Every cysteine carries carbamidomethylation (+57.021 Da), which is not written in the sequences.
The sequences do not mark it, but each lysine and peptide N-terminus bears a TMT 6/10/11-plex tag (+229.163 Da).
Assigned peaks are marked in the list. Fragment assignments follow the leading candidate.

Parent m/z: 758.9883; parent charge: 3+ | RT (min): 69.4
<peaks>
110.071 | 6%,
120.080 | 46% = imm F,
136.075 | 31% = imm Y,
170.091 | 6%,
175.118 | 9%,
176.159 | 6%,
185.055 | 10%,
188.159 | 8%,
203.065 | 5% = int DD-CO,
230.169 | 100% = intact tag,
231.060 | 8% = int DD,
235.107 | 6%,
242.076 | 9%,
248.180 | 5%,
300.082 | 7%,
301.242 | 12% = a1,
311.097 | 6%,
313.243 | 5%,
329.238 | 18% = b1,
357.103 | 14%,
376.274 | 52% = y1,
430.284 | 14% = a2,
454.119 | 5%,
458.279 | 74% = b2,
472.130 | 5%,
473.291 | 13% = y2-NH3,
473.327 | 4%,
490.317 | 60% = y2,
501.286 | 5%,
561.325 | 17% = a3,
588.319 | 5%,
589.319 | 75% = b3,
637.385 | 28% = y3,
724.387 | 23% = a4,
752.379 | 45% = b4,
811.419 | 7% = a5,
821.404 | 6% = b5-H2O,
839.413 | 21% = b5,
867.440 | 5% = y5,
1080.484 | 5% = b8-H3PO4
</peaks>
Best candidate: VEMYSGS(ph)DDDDDFNK
How sure: 98%
Modifications: phosphorylation on S7
Chemical formula: C87[13C]8H142N19[15N]2O39PS
Calculated monoisotopic mass: 2273.9441 Da
Source protein: Eukaryotic translation initiation factor 5B (EIF5B, O60841)
Protein positions: 131-145
Protein's organism: Homo sapiens

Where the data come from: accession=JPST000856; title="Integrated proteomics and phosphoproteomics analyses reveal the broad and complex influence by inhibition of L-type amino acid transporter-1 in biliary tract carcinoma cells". The sample under study is from Homo sapiens. Conditions of this sample: strain: KKU-213; material: biliary tract cancer cells; extract: IMAC phosphopeptide enrichment. Protease: trypsin. Run on Q Exactive.